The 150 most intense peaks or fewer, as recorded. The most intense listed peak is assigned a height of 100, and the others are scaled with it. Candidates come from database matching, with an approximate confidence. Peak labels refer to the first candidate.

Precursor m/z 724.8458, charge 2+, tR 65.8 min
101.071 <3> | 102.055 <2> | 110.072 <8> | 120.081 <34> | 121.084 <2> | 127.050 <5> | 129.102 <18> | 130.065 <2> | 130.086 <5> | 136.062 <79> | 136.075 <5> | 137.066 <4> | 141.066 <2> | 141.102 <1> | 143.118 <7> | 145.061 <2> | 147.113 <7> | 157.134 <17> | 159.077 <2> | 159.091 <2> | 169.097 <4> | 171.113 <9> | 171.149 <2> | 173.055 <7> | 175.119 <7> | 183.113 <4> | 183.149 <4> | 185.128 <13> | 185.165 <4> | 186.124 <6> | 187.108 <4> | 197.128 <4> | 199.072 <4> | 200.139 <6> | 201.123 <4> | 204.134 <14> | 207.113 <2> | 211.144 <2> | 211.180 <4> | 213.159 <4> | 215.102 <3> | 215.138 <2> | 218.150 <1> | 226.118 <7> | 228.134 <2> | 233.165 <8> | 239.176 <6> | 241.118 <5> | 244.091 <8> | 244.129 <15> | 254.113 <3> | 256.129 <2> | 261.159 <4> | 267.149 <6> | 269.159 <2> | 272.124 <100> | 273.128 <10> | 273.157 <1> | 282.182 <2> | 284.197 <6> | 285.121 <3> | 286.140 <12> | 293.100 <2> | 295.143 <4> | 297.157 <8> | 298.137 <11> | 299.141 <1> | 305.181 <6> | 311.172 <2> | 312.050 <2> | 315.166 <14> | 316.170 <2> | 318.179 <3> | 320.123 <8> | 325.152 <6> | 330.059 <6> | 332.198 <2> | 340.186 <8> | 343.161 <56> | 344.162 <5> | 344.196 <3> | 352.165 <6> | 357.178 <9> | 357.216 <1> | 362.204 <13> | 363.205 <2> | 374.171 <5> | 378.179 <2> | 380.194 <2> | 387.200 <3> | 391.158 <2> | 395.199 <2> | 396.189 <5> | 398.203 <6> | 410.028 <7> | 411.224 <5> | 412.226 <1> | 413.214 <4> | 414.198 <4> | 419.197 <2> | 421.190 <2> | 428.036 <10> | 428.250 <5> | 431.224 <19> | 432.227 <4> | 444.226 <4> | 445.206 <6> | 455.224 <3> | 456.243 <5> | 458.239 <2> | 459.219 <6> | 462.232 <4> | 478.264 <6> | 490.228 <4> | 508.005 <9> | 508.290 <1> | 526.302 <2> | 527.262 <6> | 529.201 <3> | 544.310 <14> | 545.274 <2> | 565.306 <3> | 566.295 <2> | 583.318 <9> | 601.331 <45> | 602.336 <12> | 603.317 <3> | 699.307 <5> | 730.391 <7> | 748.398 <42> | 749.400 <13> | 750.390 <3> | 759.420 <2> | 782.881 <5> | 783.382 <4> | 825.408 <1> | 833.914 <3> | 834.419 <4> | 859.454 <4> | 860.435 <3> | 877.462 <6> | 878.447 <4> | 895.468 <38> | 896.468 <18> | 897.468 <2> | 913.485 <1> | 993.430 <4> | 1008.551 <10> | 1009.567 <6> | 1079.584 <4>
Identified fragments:
ion	m/z
b3	272.124
b4	343.161
y7-H3PO4	601.331
y8-H3PO4	748.398
y9-H3PO4	895.468
imm. F	120.081
y5-H3PO4	431.224
y9-H3PO4 isotope	896.468
y1-H2O	129.102
internal AI-CO	157.134
a3	244.129
a4	315.166
y2	204.134
y6-H3PO4	544.310
y8-H3PO4 isotope	749.400
y4	362.204
internal AI	185.128
internal DVA	286.140
y7-H3PO4 isotope	602.336
y10-H3PO4	1008.551
b3 isotope	273.128
internal VA	171.113
internal IF-CO	233.165
internal VA-CO	143.118
y1	147.113
b2	173.055
internal FF-CO	267.149
internal FFG	352.165
b4-H2O	325.152
y3	305.181
internal VAI	284.197
y2-H2O	186.124
b4 isotope	344.162
y1-NH3	130.086
a5	428.250
y7	699.307
b5	456.243
internal FF	295.143
y2-NH3	187.108
y11-H3PO4	1079.584
internal IF	261.159
y5-H3PO4 isotope	432.227
internal DV	215.102
internal FGL	318.179
y4-H2O	344.196
y5	529.201
b3-H2O	254.113
b6	603.317
internal GT-H2O	141.066
internal AIF	332.198
y9-H3PO4 2nd isotope	897.468
imm. F isotope	121.084
a2	145.061
internal GT	159.077
a4 isotope	316.170
y4 isotope	363.205
Peptide: GDVAIFFGLS[+79.9663]GTGK
Confidence: uncertain, 50%
Alternatives: GDVALFFGLS[+79.9663]GTGK (uncertain, 50%)
I/L variants: identical fragment masses.

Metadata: The sample was taken from Klebsiella pneumoniae. Sample details: extract: phosphopeptide enrichment. Proteolysis was carried out with trypsin. MS instrument: TripleTOF 5600.